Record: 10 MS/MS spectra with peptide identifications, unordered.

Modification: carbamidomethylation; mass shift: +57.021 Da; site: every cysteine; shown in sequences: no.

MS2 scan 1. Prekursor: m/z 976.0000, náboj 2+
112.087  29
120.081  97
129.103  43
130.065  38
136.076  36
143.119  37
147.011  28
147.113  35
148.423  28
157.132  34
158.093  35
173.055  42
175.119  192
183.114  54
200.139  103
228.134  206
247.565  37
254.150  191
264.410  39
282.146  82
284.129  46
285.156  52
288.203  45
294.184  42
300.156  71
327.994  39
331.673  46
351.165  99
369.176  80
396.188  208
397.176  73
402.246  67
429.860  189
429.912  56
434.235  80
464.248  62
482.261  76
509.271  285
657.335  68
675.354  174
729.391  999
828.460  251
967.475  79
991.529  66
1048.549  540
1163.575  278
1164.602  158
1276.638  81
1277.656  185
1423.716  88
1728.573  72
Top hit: EGINIFLDGYVPTENLR as its M+1 isotope
Probability: 0.90
Monoisotopic mass: 1948.9894 Da
Fragment matches: 112.087 [immonium R-NH3], 120.081 [immonium F], 136.076 [immonium Y], 158.093 [y1-NH3], 173.055 [internal DG], 175.119 [y1], 200.139 [internal IN-CO], 228.134 [internal IN], 282.146 [b3-H2O], 285.156 [internal GIN], 288.203 [y2], 300.156 [b3], 396.188 [b4-H2O], 397.176 [b4-NH3], 402.246 [y3], 509.271 [b5-H2O], 729.391 [y6], 828.460 [y7], 991.529 [y8], 1048.549 [y9], 1163.575 [y10], 1276.638 [y11], 1423.716 [y12]

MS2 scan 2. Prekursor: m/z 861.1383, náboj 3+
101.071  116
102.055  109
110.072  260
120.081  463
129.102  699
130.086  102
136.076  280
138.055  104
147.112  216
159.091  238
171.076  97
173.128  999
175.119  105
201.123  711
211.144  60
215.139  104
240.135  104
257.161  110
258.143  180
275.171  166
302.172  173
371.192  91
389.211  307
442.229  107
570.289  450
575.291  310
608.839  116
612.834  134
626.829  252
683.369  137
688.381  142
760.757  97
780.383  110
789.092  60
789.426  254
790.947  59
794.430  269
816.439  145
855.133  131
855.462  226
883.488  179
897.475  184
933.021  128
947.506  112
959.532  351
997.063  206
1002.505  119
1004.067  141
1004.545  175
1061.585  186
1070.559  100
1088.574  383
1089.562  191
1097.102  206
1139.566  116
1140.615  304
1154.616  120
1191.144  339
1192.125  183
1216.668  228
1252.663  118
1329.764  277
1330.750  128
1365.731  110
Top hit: SLTSAEKVGEHILKEGLTIWNQK
Probability: 0.99
Monoisotopic mass: 2580.3912 Da
Fragment matches: 101.071 [immonium Q], 102.055 [immonium E], 110.072 [immonium H], 129.102 [y1-H2O], 130.086 [y1-NH3], 147.112 [y1], 159.091 [immonium W], 173.128 [a2], 201.123 [b2], 215.139 [internal LT], 257.161 [y2-H2O], 258.143 [y2-NH3], 275.171 [y2], 302.172 [b3], 371.192 [b4-H2O], 389.211 [y3], 442.229 [b5-H2O], 570.289 [b11^2+], 575.291 [y4], 608.839 [y10^2+], 626.829 [b12^2+], 683.369 [b13^2+], 688.381 [y5], 789.426 [y6], 794.430 [y21^3+], 816.439 [b8], 855.133 [prec-H2O^3+], 855.462 [prec-NH3^3+], 883.488 [y15^2+], 933.021 [y16^2+], 947.506 [b18^2+], 959.532 [y8], 997.063 [y17^2+], 1002.505 [b10], 1004.067 [b19^2+], 1061.585 [y18^2+], 1070.559 [y9-H2O], 1088.574 [y9], 1097.102 [b20^2+], 1139.566 [b11], 1140.615 [y20^2+], 1191.144 [y21^2+], 1216.668 [y10], 1252.663 [b12], 1329.764 [y11], 1365.731 [b13]

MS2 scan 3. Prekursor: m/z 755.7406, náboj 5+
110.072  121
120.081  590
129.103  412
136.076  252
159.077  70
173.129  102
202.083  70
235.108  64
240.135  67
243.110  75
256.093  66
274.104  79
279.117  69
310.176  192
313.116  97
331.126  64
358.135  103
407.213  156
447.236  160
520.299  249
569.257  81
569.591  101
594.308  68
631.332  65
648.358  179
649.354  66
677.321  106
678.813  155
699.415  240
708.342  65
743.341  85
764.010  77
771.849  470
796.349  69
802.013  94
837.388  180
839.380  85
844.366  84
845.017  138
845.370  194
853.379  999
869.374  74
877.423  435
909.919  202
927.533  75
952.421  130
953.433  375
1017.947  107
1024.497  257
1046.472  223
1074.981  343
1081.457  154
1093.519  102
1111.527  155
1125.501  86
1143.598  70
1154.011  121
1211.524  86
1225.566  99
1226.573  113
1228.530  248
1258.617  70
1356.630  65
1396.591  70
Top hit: KFMIQGGDFSNQN(+0.98)GTGGESIYGEKFEDENFHYK
Probability: 0.98
Monoisotopic mass: 3773.6580 Da
Fragment matches: 110.072 [immonium H], 120.081 [immonium F], 129.103 [y1-H2O], 136.076 [immonium Y], 159.077 [internal GT], 202.083 [internal SN], 235.108 [internal FS], 243.110 [internal NQ], 256.093 [internal N(+0.98)GT-H2O], 274.104 [internal N(+0.98)GT], 279.117 [internal FM], 310.176 [y2], 331.126 [internal N(+0.98)GTG], 358.135 [internal NQN(+0.98)], 407.213 [b3], 447.236 [y3], 520.299 [b4], 569.257 [y13^3+], 569.591 [y13^3+ isotope], 594.308 [y4], 631.332 [b5-NH3], 648.358 [b5], 677.321 [b12^2+], 678.813 [y10^2+], 708.342 [y5], 743.341 [y11^2+], 771.849 [y12^2+], 837.388 [y6], 844.366 [y13-H2O^2+], 853.379 [y13^2+], 877.423 [b8], 909.919 [y14^2+], 952.421 [y7], 953.433 [y15^2+], 1017.947 [y16^2+], 1024.497 [b9], 1046.472 [y17^2+], 1074.981 [y18^2+], 1081.457 [y8], 1093.519 [b10-H2O], 1111.527 [b10], 1125.501 [y19^2+], 1154.011 [y20^2+], 1211.524 [y21^2+], 1225.566 [b11], 1226.573 [b11 isotope], 1228.530 [y9], 1356.630 [y10]

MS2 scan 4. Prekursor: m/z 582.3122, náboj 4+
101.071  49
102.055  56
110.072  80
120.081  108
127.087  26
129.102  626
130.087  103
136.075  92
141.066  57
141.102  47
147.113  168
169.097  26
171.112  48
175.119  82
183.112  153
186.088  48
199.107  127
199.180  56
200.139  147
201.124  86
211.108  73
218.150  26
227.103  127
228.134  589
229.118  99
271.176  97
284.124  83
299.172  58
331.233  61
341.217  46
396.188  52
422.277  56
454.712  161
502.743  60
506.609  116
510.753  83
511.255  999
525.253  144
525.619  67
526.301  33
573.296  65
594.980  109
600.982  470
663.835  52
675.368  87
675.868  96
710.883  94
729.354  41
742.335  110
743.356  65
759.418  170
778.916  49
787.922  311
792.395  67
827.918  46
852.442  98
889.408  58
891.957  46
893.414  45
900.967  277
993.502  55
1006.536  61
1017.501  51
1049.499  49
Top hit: LNLGGAPEGPAGTGKTETTKDLAK
Probability: 0.99
Monoisotopic mass: 2325.2176 Da
Fragment matches: 102.055 [immonium E], 129.102 [y1-H2O], 130.087 [y1-NH3], 141.102 [internal AP-CO], 147.113 [y1], 169.097 [internal AP], 171.112 [internal LG], 186.088 [internal GGA], 199.107 [internal PE-CO], 200.139 [a2], 201.124 [y2-NH3], 211.108 [b2-NH3], 218.150 [y2], 227.103 [internal PE], 228.134 [b2], 229.118 [internal DL], 284.124 [internal PEG], 299.172 [internal LGGA], 331.233 [y3], 341.217 [b3], 506.609 [y15^3+], 525.619 [y16^3+], 526.301 [b6], 600.982 [y18^3+], 675.368 [y13^2+], 675.868 [y13^2+ isotope], 710.883 [y14^2+], 759.418 [y15^2+], 778.916 [y16-H2O^2+], 787.922 [y16^2+], 792.395 [b9-NH3], 852.442 [y17^2+], 891.957 [y18-H2O^2+], 900.967 [y18^2+], 993.502 [y21^2+], 1006.536 [y9], 1017.501 [b12-NH3]

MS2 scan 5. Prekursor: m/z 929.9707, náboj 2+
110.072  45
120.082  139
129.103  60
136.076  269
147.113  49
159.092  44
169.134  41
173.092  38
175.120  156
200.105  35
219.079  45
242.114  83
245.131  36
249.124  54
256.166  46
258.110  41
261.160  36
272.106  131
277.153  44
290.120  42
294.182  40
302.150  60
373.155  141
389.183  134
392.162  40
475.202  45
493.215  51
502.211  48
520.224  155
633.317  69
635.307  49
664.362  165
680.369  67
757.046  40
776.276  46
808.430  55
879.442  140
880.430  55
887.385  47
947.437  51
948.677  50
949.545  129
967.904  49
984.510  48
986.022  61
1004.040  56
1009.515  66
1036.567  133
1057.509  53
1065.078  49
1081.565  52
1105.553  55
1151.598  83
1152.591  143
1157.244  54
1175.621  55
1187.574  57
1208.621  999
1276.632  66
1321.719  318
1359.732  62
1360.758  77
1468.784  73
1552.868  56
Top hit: MASTFIGN(+0.98)STAIQELFK
Probability: 0.99
Monoisotopic mass: 1857.9183 Da
Fragment matches: 120.082 [immonium F], 129.103 [y1-H2O], 147.113 [y1], 173.092 [internal TA], 249.124 [internal TF], 258.110 [internal QE], 261.160 [internal FI], 272.106 [b3-H2O], 277.153 [y2-NH3], 290.120 [b3], 294.182 [y2], 373.155 [b4-H2O], 520.224 [b5-H2O], 633.317 [b6-H2O], 664.362 [y5], 949.545 [y8], 1036.567 [y9], 1151.598 [y10], 1208.621 [y11], 1321.719 [y12], 1468.784 [y13]

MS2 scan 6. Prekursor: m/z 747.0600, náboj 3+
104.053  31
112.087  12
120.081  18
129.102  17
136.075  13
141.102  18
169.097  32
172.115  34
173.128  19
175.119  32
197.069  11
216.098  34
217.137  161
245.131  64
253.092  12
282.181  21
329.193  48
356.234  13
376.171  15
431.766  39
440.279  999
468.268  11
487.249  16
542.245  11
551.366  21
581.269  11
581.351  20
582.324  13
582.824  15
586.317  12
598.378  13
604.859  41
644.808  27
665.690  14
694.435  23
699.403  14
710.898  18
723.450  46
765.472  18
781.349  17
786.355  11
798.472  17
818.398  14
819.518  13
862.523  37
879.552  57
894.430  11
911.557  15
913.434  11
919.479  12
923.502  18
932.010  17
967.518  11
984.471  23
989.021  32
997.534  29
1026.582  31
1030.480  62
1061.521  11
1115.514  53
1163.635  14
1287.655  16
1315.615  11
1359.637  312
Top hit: MIMATNRPDTLDPALLRPGR as its M+1 isotope
Probability: 0.90
Monoisotopic mass: 2237.1773 Da
Fragment matches: 104.053 [immonium M], 112.087 [immonium R-NH3], 141.102 [internal PA-CO], 169.097 [internal PA], 175.119 [y1], 216.098 [internal TN], 217.137 [a2], 245.131 [b2], 282.181 [internal PAL], 329.193 [y3], 356.234 [y6^2+], 376.171 [b3], 431.766 [y8-NH3^2+], 440.279 [y8^2+], 468.268 [y4-NH3], 542.245 [internal PDTLD], 551.366 [internal PALLR], 581.351 [y5-NH3], 598.378 [y5], 604.859 [y11^2+], 694.435 [y6-NH3], 710.898 [y13^2+], 765.472 [y7-NH3], 818.398 [b7], 862.523 [y8-NH3], 879.552 [y8], 923.502 [y17-NH3^2+], 932.010 [y17^2+], 989.021 [y18-NH3^2+], 997.534 [y18^2+], 1030.480 [b9], 1359.637 [b12]

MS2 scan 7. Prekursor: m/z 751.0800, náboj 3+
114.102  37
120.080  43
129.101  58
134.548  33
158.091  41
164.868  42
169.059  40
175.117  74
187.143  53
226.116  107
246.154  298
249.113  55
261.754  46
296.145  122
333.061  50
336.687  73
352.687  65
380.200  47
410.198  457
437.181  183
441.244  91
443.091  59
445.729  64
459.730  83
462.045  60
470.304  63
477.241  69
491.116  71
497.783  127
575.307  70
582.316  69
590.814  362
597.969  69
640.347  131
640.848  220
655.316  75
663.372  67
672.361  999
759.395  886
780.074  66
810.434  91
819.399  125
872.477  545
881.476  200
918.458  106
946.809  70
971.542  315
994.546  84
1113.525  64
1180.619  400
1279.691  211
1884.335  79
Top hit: LLSRPQDALEGVVLSPSLEAR as its M+1 isotope
Probability: 0.90
Monoisotopic mass: 2249.2379 Da
Fragment matches: 158.091 [y1-NH3], 175.117 [y1], 226.116 [internal PQ], 246.154 [y2], 336.687 [y6^2+], 380.200 [y7^2+], 441.244 [b8^2+], 470.304 [b4], 497.783 [b9^2+], 575.307 [y5], 590.814 [b11^2+], 640.347 [b12^2+], 640.848 [b12^2+ isotope], 672.361 [y6], 759.395 [y7], 810.434 [b7], 872.477 [y8], 881.476 [b8], 971.542 [y9], 1180.619 [b11], 1279.691 [b12]

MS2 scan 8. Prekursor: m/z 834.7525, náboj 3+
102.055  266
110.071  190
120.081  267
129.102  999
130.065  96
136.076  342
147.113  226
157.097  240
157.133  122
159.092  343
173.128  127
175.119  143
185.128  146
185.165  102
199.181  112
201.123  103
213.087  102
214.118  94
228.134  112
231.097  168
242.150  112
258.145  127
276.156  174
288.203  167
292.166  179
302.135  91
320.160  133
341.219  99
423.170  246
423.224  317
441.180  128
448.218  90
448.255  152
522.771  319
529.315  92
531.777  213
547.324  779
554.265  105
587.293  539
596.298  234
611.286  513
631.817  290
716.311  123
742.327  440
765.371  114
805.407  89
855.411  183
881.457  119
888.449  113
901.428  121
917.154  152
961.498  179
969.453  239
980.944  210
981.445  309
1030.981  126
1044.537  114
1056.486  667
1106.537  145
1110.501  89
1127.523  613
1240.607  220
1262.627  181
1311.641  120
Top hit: (+43.01)-IYKVPSTETEALASNLMGMFEK
Probability: 0.99
Monoisotopic mass: 2501.2182 Da
Fragment matches: 102.055 [immonium E], 120.081 [immonium F], 129.102 [a1], 136.076 [immonium Y], 147.113 [y1], 157.097 [b1], 157.133 [internal AL-CO], 185.128 [internal AL], 213.087 [internal TE-H2O], 228.134 [internal NL], 231.097 [internal TE], 258.145 [y2-H2O], 276.156 [y2], 292.166 [a2], 302.135 [internal TEA], 320.160 [b2], 423.224 [y3], 448.255 [b3], 522.771 [b9-H2O^2+], 529.315 [b4-H2O], 531.777 [b9^2+], 547.324 [b4], 554.265 [y4], 587.293 [b10-H2O^2+], 596.298 [b10^2+], 611.286 [y5], 631.817 [b11^2+], 742.327 [y6], 855.411 [y7], 961.498 [b8], 969.453 [y8], 1044.537 [b9-H2O], 1056.486 [y9], 1110.501 [y10-NH3], 1127.523 [y10], 1240.607 [y11], 1262.627 [b11], 1311.641 [y12]

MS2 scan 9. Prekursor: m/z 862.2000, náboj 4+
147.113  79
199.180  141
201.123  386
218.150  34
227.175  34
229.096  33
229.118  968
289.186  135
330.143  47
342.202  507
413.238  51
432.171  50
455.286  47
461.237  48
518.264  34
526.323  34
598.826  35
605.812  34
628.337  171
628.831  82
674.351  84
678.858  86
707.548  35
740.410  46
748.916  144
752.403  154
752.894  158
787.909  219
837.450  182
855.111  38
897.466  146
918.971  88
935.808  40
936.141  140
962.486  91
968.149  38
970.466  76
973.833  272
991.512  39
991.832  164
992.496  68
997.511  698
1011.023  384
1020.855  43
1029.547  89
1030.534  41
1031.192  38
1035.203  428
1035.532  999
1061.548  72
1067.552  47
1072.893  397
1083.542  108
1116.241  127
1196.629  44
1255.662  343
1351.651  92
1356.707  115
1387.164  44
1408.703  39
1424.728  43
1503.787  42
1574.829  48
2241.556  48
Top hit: VEIIANDQGNRITPSYVAFTPEGERLIGDAAK as its M+1 isotope
Probability: 0.90
Monoisotopic mass: 3443.7685 Da
Fragment matches: 147.113 [y1], 199.180 [internal II-CO], 201.123 [a2], 218.150 [y2], 227.175 [internal II], 229.118 [b2], 289.186 [y3], 342.202 [b3], 455.286 [b4], 461.237 [y5], 518.264 [internal PSYVA], 526.323 [b5], 605.812 [b11^2+], 628.337 [y12^2+], 674.351 [y19^3+], 678.858 [y13^2+], 752.403 [y14^2+], 752.894 [b14-NH3^2+], 787.909 [y15^2+], 837.450 [y16^2+], 897.466 [y25^3+], 918.971 [y17^2+], 935.808 [y26^3+], 936.141 [y26^3+ isotope], 962.486 [y18^2+], 973.833 [y27^3+], 997.511 [y28^3+], 1011.023 [y19^2+], 1035.203 [y29^3+], 1035.532 [y29^3+ isotope], 1061.548 [y20^2+], 1072.893 [y30^3+], 1255.662 [y12], 1356.707 [y13], 1424.728 [b13], 1503.787 [y14], 1574.829 [y15]

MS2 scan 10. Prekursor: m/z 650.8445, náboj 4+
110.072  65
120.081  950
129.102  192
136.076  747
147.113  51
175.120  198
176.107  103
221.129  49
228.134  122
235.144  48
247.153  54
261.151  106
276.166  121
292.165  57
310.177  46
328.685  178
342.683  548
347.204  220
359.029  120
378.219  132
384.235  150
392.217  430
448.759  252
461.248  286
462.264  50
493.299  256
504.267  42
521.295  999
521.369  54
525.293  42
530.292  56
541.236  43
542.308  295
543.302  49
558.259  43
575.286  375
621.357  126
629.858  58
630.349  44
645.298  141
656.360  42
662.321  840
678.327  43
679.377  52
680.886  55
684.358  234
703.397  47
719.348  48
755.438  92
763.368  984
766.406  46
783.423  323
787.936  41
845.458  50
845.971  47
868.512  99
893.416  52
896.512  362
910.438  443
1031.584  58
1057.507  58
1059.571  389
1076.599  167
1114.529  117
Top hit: RLNHYVLYKAVQGFFTSNNATR as its M+1 isotope
Probability: 0.90
Monoisotopic mass: 2598.3455 Da
Fragment matches: 110.072 [immonium H], 120.081 [immonium F], 136.076 [immonium Y], 175.120 [y1], 228.134 [internal LN], 261.151 [b4^2+], 276.166 [y2], 292.165 [internal YK], 342.683 [b5^2+], 347.204 [y3], 384.235 [b3], 392.217 [b6^2+], 448.759 [b7^2+], 461.248 [y4], 493.299 [a4], 504.267 [b4-NH3], 521.295 [b4], 530.292 [b8^2+], 558.259 [y5-NH3], 575.286 [y5], 629.858 [b10^2+], 645.298 [y6-NH3], 656.360 [a5], 662.321 [y6], 684.358 [b5], 763.368 [y7], 766.406 [b6-NH3], 783.423 [b6], 845.458 [b14^2+], 868.512 [a7], 893.416 [y8-NH3], 896.512 [b7], 910.438 [y8], 1031.584 [a8], 1057.507 [y9], 1059.571 [b8], 1114.529 [y10]

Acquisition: Organism: Homo sapiens. Digested with trypsin. Ion dissociation was performed by HCD.